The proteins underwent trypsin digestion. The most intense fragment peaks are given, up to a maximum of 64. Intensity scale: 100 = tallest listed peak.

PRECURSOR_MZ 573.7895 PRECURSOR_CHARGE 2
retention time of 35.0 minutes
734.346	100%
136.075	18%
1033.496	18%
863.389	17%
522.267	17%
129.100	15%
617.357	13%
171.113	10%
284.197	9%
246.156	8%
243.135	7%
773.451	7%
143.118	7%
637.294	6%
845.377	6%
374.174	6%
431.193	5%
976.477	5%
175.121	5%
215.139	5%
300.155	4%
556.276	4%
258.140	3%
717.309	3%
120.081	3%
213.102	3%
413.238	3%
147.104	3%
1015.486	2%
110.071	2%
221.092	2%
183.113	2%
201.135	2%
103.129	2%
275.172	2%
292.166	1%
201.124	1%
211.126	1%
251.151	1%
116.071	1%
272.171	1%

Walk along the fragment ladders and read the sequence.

For precursor m/z 573.7895 and charge 2+: neutral mass 1145.564 Da.

Reading the y ions from the C-terminus, with water plus a proton (19.018) as the start:
y1 175.121: +156.103 = R
y2 246.156: +71.035 = A
y4 522.267: +276.111 = a mass that would fit E + F
y5 637.294: +115.027 = D
y6 734.346: +97.052 = P
y7 863.389: +129.043 = E
y8 976.477: +113.088 = L/I
y9 1033.496: +57.019 = G
From the last y ion to the intact peptide (MH+): 113.08 = L/I

b-ion ladder, read starting at the N-terminus, from a single proton (1.007):
b2 171.113: +170.106 = a mass that would fit A + V, or G + L/I
b3 284.197: +113.084 = L/I
b4 413.238: +129.041 = E

That gives LGLEPD[276.111 Da]AR; these steps do not settle the rest. L = Leu or Ile.

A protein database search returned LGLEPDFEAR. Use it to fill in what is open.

Gap 276.111 -> FE (276.111)
The whole peptide comes to 1145.572 Da, against 1145.564 measured.

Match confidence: 90%
Identified fragments: 120.081 [immonium F] | 143.118 [a(2)] | 171.113 [b(2)] | 175.121 [y(1)] | 215.139 [LE-CO internal] | 243.135 [LE internal] | 246.156 [y(2)] | 284.197 [b(3)] | 300.155 [GLE internal] | 413.238 [b(4)] | 522.267 [y(4)] | 637.294 [y(5)] | 734.346 [y(6)] | 845.377 [y(7)-H2O] | 863.389 [y(7)] | 976.477 [y(8)] | 1015.486 [y(9)-H2O] | 1033.496 [y(9)]